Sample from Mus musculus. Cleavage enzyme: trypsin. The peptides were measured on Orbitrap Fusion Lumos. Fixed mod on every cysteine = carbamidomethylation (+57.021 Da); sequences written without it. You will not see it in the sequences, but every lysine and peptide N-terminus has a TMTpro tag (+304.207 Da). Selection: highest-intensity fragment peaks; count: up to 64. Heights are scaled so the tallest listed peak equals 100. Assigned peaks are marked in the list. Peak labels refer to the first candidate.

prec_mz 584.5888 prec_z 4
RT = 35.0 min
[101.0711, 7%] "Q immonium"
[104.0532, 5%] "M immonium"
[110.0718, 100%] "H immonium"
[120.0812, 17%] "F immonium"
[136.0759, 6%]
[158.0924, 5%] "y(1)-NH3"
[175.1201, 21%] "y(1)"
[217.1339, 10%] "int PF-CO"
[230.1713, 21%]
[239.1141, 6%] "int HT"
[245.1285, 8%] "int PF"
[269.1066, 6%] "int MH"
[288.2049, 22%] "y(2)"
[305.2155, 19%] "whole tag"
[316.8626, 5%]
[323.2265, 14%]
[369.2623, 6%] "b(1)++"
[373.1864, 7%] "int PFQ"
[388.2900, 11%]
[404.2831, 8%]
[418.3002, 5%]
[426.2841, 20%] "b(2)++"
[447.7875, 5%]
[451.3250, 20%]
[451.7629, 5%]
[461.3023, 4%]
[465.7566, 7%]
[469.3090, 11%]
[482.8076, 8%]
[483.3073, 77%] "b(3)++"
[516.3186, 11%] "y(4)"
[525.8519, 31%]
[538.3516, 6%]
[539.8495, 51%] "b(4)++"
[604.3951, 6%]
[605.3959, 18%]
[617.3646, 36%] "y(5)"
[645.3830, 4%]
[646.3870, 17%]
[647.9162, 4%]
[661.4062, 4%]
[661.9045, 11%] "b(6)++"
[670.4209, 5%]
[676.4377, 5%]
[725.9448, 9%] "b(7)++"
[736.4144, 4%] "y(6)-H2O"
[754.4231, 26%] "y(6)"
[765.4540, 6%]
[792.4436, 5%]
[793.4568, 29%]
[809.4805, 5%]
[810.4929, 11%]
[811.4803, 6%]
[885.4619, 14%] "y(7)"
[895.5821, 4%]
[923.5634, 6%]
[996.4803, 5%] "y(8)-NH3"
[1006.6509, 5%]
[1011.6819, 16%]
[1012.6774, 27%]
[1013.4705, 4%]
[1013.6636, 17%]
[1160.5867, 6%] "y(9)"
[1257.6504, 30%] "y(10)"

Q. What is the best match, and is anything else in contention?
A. {"KNNIPFQMHTVELR": "99%"}

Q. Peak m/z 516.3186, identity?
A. The peak at m/z 516.3186 is y(4): the last 4 residues (VELR), charge 1+.